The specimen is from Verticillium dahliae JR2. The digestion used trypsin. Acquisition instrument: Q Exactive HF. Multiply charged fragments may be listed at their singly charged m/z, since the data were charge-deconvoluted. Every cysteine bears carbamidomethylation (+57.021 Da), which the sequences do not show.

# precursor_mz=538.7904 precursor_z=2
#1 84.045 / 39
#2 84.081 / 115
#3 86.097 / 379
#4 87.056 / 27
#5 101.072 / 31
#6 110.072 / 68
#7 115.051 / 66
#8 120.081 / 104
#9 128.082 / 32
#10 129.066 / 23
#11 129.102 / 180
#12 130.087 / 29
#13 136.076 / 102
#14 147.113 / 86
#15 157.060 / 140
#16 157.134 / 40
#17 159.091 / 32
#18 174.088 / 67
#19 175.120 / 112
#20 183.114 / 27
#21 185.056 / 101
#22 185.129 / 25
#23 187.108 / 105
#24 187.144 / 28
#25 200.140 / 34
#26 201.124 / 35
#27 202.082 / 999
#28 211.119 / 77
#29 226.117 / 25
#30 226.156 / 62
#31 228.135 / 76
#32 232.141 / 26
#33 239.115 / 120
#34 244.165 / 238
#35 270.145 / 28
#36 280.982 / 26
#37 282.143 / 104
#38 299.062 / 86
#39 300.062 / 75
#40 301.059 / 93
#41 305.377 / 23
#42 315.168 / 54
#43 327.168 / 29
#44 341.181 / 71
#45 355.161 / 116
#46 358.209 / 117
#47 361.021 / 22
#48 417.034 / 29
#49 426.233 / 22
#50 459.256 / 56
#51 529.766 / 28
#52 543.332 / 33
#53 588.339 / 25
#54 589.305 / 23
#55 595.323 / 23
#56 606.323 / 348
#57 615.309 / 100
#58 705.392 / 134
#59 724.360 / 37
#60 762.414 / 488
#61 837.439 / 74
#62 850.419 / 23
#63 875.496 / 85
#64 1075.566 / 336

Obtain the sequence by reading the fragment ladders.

Precursor (2+) at m/z 538.7904: neutral mass 1075.566 Da.

y ladder as read from the C-terminus, with water plus a proton (19.018) as the base:
y1 147.113: +128.095 = K
y2 244.165: +97.052 = P
y3 358.209: +114.044 = N
y4 459.256: +101.047 = T
y5 606.323: +147.067 = F
y6 705.392: +99.069 = V
y7 762.414: +57.022 = G
y8 875.496: +113.082 = L/I
From the final y ion to the full peptide (MH+): 201.08 = a gap consistent with N + S

b-ion series, N-terminus onward, starting at 1.007 (a proton):
b2 202.082: +201.075 = a gap consistent with N + S
b3 315.168: +113.086 = L/I

From these steps alone: {201.075}LGVFTNPK. Read L as L or I.

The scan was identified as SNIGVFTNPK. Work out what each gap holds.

SN weighs 201.075, for the gap of 201.075.
Total: 1075.566 Da calculated, 1075.566 Da from the precursor.

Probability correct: 99%
What each peak is:
ion	m/z
Imm-K-NH3	84.081
Imm-L/I	86.097
Imm-N	87.056
Imm-F	120.081
y1-H2O	129.102
y1-NH3	130.087
y1	147.113
a2	174.088
b2-NH3	185.056
int NI-CO	200.140
b2	202.082
y2-H2O	226.156
int NI	228.135
y2	244.165
b3	315.168
y3-NH3	341.181
b4-NH3	355.161
y3	358.209
y4	459.256
y5	606.323
y6	705.392
y7	762.414
y8	875.496